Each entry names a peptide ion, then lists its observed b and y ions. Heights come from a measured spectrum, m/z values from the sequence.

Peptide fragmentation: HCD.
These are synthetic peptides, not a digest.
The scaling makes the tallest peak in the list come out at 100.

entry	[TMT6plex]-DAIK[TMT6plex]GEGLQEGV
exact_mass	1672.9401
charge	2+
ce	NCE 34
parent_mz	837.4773
Ion m/z;I;assignment
118.086;6;y1
175.108;12;y2
304.150;2;y3
345.197;54;b1
416.234;41;b2
432.209;4;y4
529.318;31;b3
536.824;56;b6++
565.335;71;b7++
621.877;62;b8++
685.906;100;b9++
750.427;59;b10++
778.938;23;b11++
886.576;9;b4
943.598;3;b5
1072.640;7;b6
1129.662;9;b7
1145.636;9;y9
1242.746;6;b8
1258.720;2;y10
1329.758;7;y11
1370.804;2;b9

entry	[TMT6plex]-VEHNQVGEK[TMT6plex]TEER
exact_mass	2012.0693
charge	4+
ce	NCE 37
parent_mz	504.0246
Ion m/z;I;assignment
175.119;18;y1
298.174;33;b3++
304.162;25;y2
329.239;11;b1
355.195;52;b4++
419.224;32;b5++
433.204;2;y3
446.258;20;y5++
458.281;65;b2
468.759;3;b6++
510.780;6;y6++
519.272;3;y11+++
534.252;2;y4
539.291;100;y7++
588.825;57;y8++
595.340;32;b3
652.854;20;y9++
709.383;11;b4
709.875;18;y10++

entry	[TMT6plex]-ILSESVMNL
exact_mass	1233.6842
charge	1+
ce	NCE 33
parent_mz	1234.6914
Ion m/z;I;assignment
246.145;3;y2
343.254;100;b1
377.185;4;y3
456.338;70;b2
543.370;37;b3
672.413;58;b4
759.445;87;b5
858.513;39;b6
989.554;18;b7
1103.597;6;b8

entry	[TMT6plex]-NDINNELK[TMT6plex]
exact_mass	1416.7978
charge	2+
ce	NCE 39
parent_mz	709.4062
Ion m/z;I;assignment
344.213;20;b1
376.276;26;y1
459.240;100;b2
489.360;16;y2
572.324;11;b3
618.402;4;y3
686.367;14;b4
732.445;7;y4
800.410;13;b5
846.488;5;y5
929.453;9;b6
959.572;3;y6
1042.537;2;b7
1074.599;1;y7

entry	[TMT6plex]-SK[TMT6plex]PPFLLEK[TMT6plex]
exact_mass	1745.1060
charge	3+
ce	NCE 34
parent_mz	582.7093
Ion m/z;I;assignment
309.705;2;y3++
317.202;11;b1
337.734;69;b2++
376.276;30;y1
386.260;11;b3++
434.786;2;b4++
488.307;4;y6++
505.318;40;y2
508.321;100;b5++
536.834;35;y7++
564.863;94;b6++
618.402;58;y3
621.405;41;b7++
674.460;17;b2
685.926;25;b8++
715.463;12;y8++
731.486;34;y4
878.555;4;y5
975.608;9;y6
1072.660;19;y7